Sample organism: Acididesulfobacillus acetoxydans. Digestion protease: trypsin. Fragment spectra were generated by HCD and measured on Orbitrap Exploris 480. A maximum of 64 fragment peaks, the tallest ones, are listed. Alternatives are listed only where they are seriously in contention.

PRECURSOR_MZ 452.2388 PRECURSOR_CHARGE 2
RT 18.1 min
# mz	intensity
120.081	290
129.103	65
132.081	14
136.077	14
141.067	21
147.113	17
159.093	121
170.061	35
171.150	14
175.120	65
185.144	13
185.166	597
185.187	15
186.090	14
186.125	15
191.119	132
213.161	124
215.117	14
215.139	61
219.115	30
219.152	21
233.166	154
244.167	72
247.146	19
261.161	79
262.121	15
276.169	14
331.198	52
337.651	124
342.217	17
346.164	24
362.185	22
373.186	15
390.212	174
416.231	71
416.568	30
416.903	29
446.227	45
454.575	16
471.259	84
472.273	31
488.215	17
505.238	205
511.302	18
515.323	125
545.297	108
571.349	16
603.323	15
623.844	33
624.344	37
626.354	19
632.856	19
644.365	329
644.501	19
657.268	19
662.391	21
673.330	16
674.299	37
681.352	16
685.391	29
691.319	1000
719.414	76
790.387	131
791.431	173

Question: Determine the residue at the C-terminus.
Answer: Arginine, i.e. R.

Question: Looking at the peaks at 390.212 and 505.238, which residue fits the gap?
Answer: The gap amounts to 115.026; the matching residue is aspartate (D) at residue mass 115.027.

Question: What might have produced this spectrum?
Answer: LVWDNTR, firm

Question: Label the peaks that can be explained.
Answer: {"immonium W": 159.093, "y1": 175.120, "a2": 185.166, "b2": 213.161, "y2": 276.169, "y5-NH3++": 337.651, "y5++": 346.164, "y3-NH3": 373.186, "y3": 390.212, "y4-NH3": 488.215, "y4": 505.238, "y5-NH3": 674.299, "y5": 691.319, "y6": 790.387}
Probably mixed in: GGAGFPTGLK (2+, m/z 452.75): y1 147.113, b3 186.090, y5 515.323, y6 662.391, y7 719.414